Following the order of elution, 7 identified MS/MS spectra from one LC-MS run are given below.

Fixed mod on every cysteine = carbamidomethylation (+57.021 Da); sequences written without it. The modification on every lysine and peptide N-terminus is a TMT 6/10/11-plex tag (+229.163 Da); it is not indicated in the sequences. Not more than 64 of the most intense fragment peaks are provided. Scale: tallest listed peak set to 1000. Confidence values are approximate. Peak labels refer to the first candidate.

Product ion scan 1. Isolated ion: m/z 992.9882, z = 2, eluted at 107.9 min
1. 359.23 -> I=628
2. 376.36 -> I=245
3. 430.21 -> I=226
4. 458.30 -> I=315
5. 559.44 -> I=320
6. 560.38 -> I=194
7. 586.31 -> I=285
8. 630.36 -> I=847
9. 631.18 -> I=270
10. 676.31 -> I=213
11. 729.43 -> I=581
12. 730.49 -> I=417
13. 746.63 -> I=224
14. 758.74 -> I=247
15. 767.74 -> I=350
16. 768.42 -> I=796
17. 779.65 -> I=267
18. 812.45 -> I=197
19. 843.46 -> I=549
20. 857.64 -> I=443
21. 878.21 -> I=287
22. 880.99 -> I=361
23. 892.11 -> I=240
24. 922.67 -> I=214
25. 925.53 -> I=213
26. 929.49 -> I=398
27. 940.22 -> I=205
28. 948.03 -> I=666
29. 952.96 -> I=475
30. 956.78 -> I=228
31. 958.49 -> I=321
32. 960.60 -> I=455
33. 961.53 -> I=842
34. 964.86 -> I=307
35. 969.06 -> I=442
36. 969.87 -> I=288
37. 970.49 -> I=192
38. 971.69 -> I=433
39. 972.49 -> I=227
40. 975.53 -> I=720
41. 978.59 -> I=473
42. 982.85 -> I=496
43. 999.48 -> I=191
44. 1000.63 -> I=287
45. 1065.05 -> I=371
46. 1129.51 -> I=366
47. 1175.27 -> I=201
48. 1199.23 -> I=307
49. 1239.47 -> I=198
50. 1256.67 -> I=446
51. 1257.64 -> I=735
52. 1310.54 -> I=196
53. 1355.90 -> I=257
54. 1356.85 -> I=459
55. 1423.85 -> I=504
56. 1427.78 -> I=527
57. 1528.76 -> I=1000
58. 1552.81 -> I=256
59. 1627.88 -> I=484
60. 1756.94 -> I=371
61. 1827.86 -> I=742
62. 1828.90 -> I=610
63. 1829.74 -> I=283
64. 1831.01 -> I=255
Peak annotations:
* 630.36 = b4
* 359.23 = b1
* 729.43 = b5
* 1256.67 = y9
* 857.64 = b6
* 1129.51 = b8-NH3
* 559.44 = b3
* 458.30 = b2
* 631.18 = b4 isotope
* 430.21 = a2
* 676.31 = y5
* 1239.47 = y9-NH3
* 999.48 = y7
Sequence: EVTAVQECYLEVCR - 99%
Modified residues: only the fixed ones | Formula: C81[13C]4H138N21[15N]O28S2 | Share of listed intensity explained: 20% | Bond coverage: 8 of 13

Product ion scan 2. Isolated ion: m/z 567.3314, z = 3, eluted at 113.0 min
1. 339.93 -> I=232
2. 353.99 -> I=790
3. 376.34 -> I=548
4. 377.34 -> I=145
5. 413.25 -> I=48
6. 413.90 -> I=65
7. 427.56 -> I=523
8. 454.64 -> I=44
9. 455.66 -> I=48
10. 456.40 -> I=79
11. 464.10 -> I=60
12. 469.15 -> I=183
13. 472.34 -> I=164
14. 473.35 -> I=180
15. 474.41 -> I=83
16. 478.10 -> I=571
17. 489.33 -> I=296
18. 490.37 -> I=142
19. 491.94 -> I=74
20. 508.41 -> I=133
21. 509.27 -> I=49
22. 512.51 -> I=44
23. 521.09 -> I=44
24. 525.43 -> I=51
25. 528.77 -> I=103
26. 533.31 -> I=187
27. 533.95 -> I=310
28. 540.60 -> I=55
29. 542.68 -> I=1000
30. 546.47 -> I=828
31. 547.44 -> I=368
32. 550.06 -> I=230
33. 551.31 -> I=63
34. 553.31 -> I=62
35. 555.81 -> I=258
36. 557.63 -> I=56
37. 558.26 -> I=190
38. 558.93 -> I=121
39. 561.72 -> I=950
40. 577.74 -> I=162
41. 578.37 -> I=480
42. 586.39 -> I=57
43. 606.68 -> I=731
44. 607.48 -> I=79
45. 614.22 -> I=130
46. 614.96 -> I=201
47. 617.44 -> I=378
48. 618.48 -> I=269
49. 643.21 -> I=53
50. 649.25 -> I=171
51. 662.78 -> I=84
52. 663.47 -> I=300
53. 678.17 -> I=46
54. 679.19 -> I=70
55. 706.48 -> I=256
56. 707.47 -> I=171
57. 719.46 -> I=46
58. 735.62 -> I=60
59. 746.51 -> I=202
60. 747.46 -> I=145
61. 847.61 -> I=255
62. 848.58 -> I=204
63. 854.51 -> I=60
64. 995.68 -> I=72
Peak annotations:
* 542.68 = b7++
* 561.72 = parent-H2O+++
* 546.47 = y3
* 353.99 = b4++
* 606.68 = b9++
* 478.10 = b6++
* 376.34 = y1
* 427.56 = b5++
* 617.44 = y4
* 547.44 = y3 isotope
* 489.33 = y2
* 706.48 = b4
* 847.61 = y6
* 746.51 = y5
* 614.96 = y9++
* 533.31 = b7-H2O++
* 472.34 = b2
* 577.74 = b8++
* 377.34 = y1 isotope
* 551.31 = b3-H2O
Sequence: ELPHFTEAGLK - 99%
Modified residues: only the fixed ones | Formula: C73[13C]8H128N16[15N]2O21 | Share of listed intensity explained: 61% | Bond coverage: 8 of 10

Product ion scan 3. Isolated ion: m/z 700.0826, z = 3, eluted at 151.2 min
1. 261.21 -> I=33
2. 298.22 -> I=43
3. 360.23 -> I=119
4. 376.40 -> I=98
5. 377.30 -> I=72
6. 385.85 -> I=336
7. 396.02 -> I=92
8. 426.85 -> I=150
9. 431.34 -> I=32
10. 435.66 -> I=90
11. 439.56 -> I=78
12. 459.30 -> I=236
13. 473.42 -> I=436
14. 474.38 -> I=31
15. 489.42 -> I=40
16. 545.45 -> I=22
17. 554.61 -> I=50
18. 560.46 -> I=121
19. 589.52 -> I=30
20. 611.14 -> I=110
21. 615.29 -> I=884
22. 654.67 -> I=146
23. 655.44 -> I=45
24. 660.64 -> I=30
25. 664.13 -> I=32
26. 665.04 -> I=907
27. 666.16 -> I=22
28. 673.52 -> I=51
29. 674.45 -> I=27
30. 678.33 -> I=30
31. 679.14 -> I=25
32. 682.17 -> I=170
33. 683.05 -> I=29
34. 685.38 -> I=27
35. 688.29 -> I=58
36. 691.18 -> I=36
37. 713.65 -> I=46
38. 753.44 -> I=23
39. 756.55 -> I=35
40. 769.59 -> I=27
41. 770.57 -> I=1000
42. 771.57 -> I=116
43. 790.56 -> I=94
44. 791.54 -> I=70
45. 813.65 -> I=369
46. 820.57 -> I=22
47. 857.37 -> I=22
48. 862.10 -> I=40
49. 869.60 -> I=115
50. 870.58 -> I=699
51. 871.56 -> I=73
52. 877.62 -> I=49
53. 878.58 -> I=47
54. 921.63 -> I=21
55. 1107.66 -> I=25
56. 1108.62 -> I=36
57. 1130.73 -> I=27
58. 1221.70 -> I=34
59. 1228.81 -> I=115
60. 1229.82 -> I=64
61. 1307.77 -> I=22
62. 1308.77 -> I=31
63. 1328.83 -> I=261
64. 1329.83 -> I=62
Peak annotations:
* 770.57 = y5
* 615.29 = y9++ or b9++
* 870.58 = b6
* 473.42 = y2
* 813.65 = b13++
* 385.85 = y5++
* 1328.83 = b10
* 560.46 = y3
* 1228.81 = y9
* 869.60 = y6
* 376.40 = y1
* 435.66 = y6++
* 871.56 = b6 isotope
* 1329.83 = b10 isotope
* 673.52 = y4
* 713.65 = b11++
* 862.10 = b14++
* 474.38 = y2 isotope
* 1130.73 = b8
* 674.45 = y4 isotope
* 753.44 = b5-H2O
Sequence: SPQQTVPYVVPLSPK - 99%
Modified residues: only the fixed ones | Formula: C92[13C]8H162N20[15N]2O26 | Share of listed intensity explained: 59% | Bond coverage: 8 of 14

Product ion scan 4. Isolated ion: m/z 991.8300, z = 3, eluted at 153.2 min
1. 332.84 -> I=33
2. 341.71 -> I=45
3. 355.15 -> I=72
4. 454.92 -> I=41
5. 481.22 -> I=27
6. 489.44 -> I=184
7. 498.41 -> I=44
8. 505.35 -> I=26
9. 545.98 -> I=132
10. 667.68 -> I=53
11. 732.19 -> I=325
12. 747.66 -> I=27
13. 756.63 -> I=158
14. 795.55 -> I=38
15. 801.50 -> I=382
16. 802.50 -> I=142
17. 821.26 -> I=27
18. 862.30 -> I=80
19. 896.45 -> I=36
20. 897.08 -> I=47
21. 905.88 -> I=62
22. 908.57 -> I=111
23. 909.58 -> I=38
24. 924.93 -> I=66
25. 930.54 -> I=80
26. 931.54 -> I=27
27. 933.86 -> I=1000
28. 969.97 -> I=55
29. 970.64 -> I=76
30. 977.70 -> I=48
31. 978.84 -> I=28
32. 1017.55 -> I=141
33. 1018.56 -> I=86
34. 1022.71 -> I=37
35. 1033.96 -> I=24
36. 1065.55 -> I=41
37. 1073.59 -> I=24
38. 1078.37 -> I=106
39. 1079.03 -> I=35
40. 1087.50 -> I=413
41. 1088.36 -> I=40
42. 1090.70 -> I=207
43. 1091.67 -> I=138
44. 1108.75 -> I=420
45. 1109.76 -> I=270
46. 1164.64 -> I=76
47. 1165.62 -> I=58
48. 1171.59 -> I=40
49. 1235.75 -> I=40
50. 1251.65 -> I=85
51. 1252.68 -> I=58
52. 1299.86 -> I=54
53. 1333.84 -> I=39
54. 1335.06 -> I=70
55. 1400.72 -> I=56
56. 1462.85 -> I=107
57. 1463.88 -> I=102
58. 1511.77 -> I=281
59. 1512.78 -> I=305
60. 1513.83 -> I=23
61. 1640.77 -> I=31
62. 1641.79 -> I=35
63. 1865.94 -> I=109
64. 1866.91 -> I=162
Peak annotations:
* 933.86 = y16++
* 1108.75 = b8
* 1087.50 = b17++
* 801.50 = y7
* 732.19 = b11++
* 1512.78 = y13 isotope
* 1511.77 = y13
* 1109.76 = b8 isotope
* 1090.70 = b8-H2O
* 489.44 = b7-H2O++
* 756.63 = y13++
* 802.50 = y7 isotope
* 1017.55 = y9
* 545.98 = b8-H2O++
* 908.57 = b6
* 1865.94 = y16
* 1462.85 = b11
* 1078.37 = b17-H2O++
* 1463.88 = b11 isotope
* 1018.56 = y9 isotope
* 1251.65 = y11
* 930.54 = y8
* 862.30 = b13++
* 1164.64 = y10
* 1252.68 = y11 isotope
* 1165.62 = y10 isotope
* 667.68 = b10++
* 977.70 = b7-H2O
* 341.71 = b4++
* 498.41 = b7++
* 454.92 = b6++
* 1333.84 = b10
* 795.55 = b5
* 909.58 = b6 isotope
* 1022.71 = b16++
* 1641.79 = y14 isotope
* 1640.77 = y14
* 978.84 = b7-H2O isotope
* 481.22 = b2
* 931.54 = y8 isotope
* 505.35 = y4
Sequence: NHNSLLSLPQEPYSFSEPAQQAMR - 99%
Modified residues: only the fixed ones | Formula: C127[13C]4H202N35[15N]O41S | Share of listed intensity explained: 83% | Bond coverage: 14 of 23

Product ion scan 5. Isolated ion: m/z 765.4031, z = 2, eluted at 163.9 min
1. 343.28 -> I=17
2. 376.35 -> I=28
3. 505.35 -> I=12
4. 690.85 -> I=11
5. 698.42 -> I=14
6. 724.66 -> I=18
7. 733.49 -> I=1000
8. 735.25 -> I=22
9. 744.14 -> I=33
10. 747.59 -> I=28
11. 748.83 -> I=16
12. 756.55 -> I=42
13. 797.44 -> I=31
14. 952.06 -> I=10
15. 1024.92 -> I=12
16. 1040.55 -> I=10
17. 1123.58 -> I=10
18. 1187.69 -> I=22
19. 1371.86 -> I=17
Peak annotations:
* 733.49 = b4
* 756.55 = parent-H2O++
* 797.44 = y6
* 1187.69 = y9
* 343.28 = b1
* 1040.55 = y8
Sequence: LFQDFQM(ox)LSR - 90%
Modified residues: oxidation on M7 | Formula: C66[13C]4H109N16[15N]O19S | Share of listed intensity explained: 83% | Bond coverage: 3 of 9

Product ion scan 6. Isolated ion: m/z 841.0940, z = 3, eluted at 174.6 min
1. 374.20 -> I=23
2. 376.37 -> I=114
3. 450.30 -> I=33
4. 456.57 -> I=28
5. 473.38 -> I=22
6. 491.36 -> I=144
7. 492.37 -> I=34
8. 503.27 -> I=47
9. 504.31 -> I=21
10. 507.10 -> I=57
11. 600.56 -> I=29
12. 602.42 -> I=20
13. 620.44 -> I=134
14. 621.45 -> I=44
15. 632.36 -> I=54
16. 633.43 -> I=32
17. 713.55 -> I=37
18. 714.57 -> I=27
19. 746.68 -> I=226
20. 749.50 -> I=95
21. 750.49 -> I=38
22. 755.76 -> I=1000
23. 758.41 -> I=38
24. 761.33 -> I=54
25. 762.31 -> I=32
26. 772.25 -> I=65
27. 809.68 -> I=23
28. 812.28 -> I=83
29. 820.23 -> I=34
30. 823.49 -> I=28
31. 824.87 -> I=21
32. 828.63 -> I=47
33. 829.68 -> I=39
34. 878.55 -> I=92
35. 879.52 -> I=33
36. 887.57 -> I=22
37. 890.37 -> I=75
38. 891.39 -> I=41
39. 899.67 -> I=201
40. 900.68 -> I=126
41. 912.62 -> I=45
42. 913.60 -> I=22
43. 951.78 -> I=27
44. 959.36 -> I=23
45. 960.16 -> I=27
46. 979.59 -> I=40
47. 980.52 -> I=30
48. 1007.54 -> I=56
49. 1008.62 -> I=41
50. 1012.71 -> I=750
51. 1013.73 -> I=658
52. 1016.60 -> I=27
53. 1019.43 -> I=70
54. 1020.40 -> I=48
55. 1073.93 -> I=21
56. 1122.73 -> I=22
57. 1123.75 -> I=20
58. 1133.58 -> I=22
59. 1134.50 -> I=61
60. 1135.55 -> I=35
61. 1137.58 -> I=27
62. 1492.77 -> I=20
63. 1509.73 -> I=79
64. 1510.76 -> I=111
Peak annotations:
* 755.76 = y10++
* 1012.71 = b8
* 746.68 = y10-H2O++
* 899.67 = b7
* 491.36 = y2
* 620.44 = y3
* 900.68 = b7 isotope
* 376.37 = y1
* 749.50 = y4
* 878.55 = y5
* 812.28 = y11++
* 1509.73 = y10
* 1007.54 = y6
* 828.63 = b6
* 621.45 = y3 isotope
* 1008.62 = y6 isotope
* 750.49 = y4 isotope
* 713.55 = b5
* 492.37 = y2 isotope
* 879.52 = y5 isotope
* 600.56 = b4
* 456.57 = b2
* 473.38 = y2-H2O
* 602.42 = y3-H2O
Sequence: ILGSLDALPM(ox)EEEEEEDK - 99%
Modified residues: oxidation on M10 | Formula: C102[13C]8H179N21[15N]2O41S | Share of listed intensity explained: 62% | Bond coverage: 12 of 17

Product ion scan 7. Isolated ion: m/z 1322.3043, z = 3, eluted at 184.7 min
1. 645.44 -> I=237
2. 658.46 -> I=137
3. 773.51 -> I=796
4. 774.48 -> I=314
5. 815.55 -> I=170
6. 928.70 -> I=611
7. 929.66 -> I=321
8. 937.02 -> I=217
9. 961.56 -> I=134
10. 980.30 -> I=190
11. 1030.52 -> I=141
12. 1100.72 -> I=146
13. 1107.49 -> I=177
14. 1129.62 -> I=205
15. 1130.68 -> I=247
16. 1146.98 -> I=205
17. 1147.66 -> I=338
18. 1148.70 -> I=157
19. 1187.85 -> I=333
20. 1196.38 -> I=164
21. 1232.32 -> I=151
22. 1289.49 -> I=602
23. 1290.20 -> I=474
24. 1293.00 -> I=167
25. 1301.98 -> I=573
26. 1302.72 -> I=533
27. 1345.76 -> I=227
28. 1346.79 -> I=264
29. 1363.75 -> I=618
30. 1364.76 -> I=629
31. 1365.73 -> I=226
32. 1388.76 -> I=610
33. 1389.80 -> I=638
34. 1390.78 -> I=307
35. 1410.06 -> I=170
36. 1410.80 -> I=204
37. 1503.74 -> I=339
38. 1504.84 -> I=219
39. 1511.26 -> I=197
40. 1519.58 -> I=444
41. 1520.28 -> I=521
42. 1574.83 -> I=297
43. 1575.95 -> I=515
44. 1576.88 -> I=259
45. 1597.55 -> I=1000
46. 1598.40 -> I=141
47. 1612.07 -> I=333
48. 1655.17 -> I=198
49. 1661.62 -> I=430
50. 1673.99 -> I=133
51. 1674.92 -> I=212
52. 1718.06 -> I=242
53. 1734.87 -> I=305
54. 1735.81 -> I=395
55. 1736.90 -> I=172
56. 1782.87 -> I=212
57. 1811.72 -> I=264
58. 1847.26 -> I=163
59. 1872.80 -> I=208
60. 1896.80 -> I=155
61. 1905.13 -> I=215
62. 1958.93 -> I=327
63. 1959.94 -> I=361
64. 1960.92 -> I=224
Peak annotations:
* 773.51 = b5
* 1389.80 = b24++
* 1364.76 = b11 isotope
* 1363.75 = b11
* 928.70 = y8
* 1388.76 = y13
* 1289.49 = b22++
* 1301.98 = y24++
* 1575.95 = b28++
* 1519.58 = b27++
* 1735.81 = y16 isotope
* 1959.94 = y18 isotope
* 1503.74 = y14
* 1147.66 = b9
* 1958.93 = y18
* 929.66 = y8 isotope
* 774.48 = b5 isotope
* 1734.87 = y16
* 1574.83 = y15 or b13
* 645.44 = y5
* 1345.76 = b11-H2O
* 1504.84 = y14 isotope
* 1129.62 = b9-H2O
* 1146.98 = y21++
* 980.30 = y18++
* 1410.06 = y26++
* 815.55 = y7
* 1196.38 = b20++ or y22++
* 1148.70 = b9 isotope
* 1100.72 = y10
* 658.46 = b4
* 961.56 = b7
* 1673.99 = b14
Sequence: DSLLDTSSVSEPNVSFVSHCADSNSGDIAVIEEVR - 99%
Modified residues: only the fixed ones | Formula: C163[13C]4H267N44[15N]O64S | Share of listed intensity explained: 57% | Bond coverage: 15 of 34

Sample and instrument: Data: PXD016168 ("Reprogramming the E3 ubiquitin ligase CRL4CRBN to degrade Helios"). Sample origin: Homo sapiens. Sample conditions: run type: fraction series; strain: Jurkat; material: cells; health: T-cell acute lymphoblastic leukemia cell line; time: 4 hours; tmt channels: vehicle (DMSO) x3, ALV1 1 µM, ALV2 1 µM; fraction: 13. Peptides were generated by digestion with trypsin. Instrument and fragmentation method: Orbitrap Fusion Lumos, CID. Low-resolution MS/MS; allow 0.5 m/z on fragment masses.